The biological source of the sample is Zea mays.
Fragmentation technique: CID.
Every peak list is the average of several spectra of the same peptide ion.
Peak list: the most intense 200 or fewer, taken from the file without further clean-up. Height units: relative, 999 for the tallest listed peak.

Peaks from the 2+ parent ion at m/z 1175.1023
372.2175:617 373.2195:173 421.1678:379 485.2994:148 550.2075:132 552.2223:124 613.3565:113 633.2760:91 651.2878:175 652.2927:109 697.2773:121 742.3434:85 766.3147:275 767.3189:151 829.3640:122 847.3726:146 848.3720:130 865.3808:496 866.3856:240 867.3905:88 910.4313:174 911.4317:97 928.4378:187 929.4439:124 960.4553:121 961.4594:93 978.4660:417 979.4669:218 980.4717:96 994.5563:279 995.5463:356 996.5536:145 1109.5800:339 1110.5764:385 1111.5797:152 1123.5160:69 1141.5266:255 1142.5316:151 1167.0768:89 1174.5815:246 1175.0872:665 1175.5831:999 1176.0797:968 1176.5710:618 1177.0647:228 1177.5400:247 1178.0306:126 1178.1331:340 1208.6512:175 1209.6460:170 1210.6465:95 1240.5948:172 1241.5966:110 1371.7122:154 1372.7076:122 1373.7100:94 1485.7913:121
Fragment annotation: 372.2175 [y3+ +PQK], 485.2994 [y4+ +I], 613.3565 [y5+ +Q], 994.5563 [y9+], 1109.5800 [y10+ +D], 1208.6512 [y11+ +V], 1371.7122 [y12+ +Y], 552.2223 [b5+], 651.2878 [b6+ +V], 766.3147 [b7+ +D], 865.3808 [b8+ +V], 978.4660 [b9+ +L], 1141.5266 [b10+ +Y], 1240.5948 [b11+ +V], 633.2760 [b6-H2O+], 847.3726 [b8-H2O+], 960.4553 [b9-H2O+], 1123.5160 [b10-H2O+], 1175.0872 [precursor++], 373.2195 [y3+ 13C], 652.2927 [b6+ 13C], 767.3189 [b7+ 13C], 848.3720 [b8-H2O+ 13C], 866.3856 [b8+ 13C], 867.3905 [b8+ 13C2], 961.4594 [b9-H2O+ 13C], 979.4669 [b9+ 13C], 980.4717 [b9+ 13C2], 1110.5764 [y10+ 13C], 1111.5797 [y10+ 13C2], 1142.5316 [b10+ 13C], 1175.5831 [precursor++ 13C], 1176.0797 [precursor++ 13C2], 1176.5710 [precursor++ 13C3], 1209.6460 [y11+ 13C], 1210.6465 [y11+ 13C2], 1241.5966 [b11+ 13C], 1372.7076 [y12+ 13C], 1373.7100 [y12+ 13C2]
Peptide call: SSTFEVDVLYVDPNGLQIPQK
Est. probability: 99%
Monoisotopic mass: 2348.1900 Da
Intensity explained: 75%
Residues whose order the peaks leave open: S1-E5, P13-L16, P19-K21